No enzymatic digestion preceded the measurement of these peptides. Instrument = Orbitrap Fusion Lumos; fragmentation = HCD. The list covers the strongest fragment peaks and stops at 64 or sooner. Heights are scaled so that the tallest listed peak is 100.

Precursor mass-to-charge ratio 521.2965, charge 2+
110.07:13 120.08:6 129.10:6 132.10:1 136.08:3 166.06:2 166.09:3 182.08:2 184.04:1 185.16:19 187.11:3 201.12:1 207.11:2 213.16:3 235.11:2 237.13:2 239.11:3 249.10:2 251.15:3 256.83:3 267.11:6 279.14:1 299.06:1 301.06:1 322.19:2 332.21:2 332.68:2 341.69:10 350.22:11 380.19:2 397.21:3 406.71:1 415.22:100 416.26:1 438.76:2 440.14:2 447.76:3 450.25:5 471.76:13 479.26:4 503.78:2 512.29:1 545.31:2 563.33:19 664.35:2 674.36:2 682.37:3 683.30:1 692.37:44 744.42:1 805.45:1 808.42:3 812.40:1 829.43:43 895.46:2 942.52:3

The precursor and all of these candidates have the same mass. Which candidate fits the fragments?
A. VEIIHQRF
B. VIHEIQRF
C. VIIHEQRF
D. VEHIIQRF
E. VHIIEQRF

Answer: B

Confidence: confident
Assignments: imm H (110.07); imm F (120.08); y1 (166.09); a2 (185.16); b2 (213.16); internal HE-CO (239.11); internal HE-H2O (249.10); internal IH (251.15); internal HE (267.11); y2 (322.19); b3-H2O (332.21); b3 (350.22); internal IHE (380.19); y6-NH3++ (406.71); y6++ (415.22); b7++ (438.76); y3 (450.25); y7++ (471.76); b4 (479.26); prec-H2O++ (512.29); y4 (563.33); y5-H2O (674.36); y5 (692.37); y6-NH3 (812.40); y6 (829.43); y7 (942.52)